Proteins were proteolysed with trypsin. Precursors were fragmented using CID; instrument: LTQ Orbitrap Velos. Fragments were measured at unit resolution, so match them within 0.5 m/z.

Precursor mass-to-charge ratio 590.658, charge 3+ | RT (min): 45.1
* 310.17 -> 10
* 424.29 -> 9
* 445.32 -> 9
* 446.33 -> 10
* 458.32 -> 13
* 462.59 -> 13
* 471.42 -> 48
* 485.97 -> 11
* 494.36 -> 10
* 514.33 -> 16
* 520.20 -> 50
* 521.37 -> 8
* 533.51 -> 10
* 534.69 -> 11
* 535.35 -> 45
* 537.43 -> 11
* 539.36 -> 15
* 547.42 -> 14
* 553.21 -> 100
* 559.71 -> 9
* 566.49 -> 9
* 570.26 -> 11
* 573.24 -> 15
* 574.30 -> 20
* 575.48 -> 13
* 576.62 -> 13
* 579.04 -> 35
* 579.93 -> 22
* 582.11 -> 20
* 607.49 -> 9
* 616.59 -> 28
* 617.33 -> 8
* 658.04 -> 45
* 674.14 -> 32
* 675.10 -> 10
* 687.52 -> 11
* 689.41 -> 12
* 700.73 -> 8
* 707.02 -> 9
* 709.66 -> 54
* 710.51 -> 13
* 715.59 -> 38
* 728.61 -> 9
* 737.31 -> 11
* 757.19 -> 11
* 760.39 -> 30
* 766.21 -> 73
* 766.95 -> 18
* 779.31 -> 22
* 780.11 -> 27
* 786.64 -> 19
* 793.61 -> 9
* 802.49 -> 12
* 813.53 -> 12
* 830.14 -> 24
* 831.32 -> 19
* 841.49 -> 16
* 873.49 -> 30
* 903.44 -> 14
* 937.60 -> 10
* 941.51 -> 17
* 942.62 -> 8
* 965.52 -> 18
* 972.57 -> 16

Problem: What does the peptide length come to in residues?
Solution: The peptide has 16 residues.

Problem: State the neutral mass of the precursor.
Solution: 1768.952 Da, where the mass equals 3 times (m/z − 1.00728).

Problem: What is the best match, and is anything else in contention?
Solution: (-17.03)-QKLADLNTTDLEVAKK [0.99]

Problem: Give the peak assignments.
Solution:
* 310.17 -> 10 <none>
* 424.29 -> 9 <b4>
* 445.32 -> 9 <y4>
* 446.33 -> 10 <none>
* 458.32 -> 13 <none>
* 462.59 -> 13 <none>
* 471.42 -> 48 <none>
* 485.97 -> 11 <none>
* 494.36 -> 10 <none>
* 514.33 -> 16 <none>
* 520.20 -> 50 <none>
* 521.37 -> 8 <none>
* 533.51 -> 10 <none>
* 534.69 -> 11 <none>
* 535.35 -> 45 <none>
* 537.43 -> 11 <none>
* 539.36 -> 15 <b5>
* 547.42 -> 14 <none>
* 553.21 -> 100 <none>
* 559.71 -> 9 <y10++>
* 566.49 -> 9 <none>
* 570.26 -> 11 <none>
* 573.24 -> 15 <none>
* 574.30 -> 20 <y5>
* 575.48 -> 13 <none>
* 576.62 -> 13 <none>
* 579.04 -> 35 <none>
* 579.93 -> 22 <none>
* 582.11 -> 20 <none>
* 607.49 -> 9 <none>
* 616.59 -> 28 <y11++>
* 617.33 -> 8 <none>
* 658.04 -> 45 <none>
* 674.14 -> 32 <y12++>
* 675.10 -> 10 <none>
* 687.52 -> 11 <y6>
* 689.41 -> 12 <none>
* 700.73 -> 8 <none>
* 707.02 -> 9 <none>
* 709.66 -> 54 <y13++>
* 710.51 -> 13 <none>
* 715.59 -> 38 <none>
* 728.61 -> 9 <none>
* 737.31 -> 11 <none>
* 757.19 -> 11 <none>
* 760.39 -> 30 <none>
* 766.21 -> 73 <y14++ or b7>
* 766.95 -> 18 <none>
* 779.31 -> 22 <none>
* 780.11 -> 27 <none>
* 786.64 -> 19 <none>
* 793.61 -> 9 <none>
* 802.49 -> 12 <y7>
* 813.53 -> 12 <none>
* 830.14 -> 24 <y15++>
* 831.32 -> 19 <none>
* 841.49 -> 16 <none>
* 873.49 -> 30 <none>
* 903.44 -> 14 <y8>
* 937.60 -> 10 <none>
* 941.51 -> 17 <none>
* 942.62 -> 8 <none>
* 965.52 -> 18 <none>
* 972.57 -> 16 <none>

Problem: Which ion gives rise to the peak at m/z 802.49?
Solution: The ion at m/z 802.49 is y7, corresponding to the last 7 residues (DLEVAKK), charge 1+.

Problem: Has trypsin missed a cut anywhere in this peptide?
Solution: 2, namely after K2 and K15.

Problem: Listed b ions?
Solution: b4 and b5.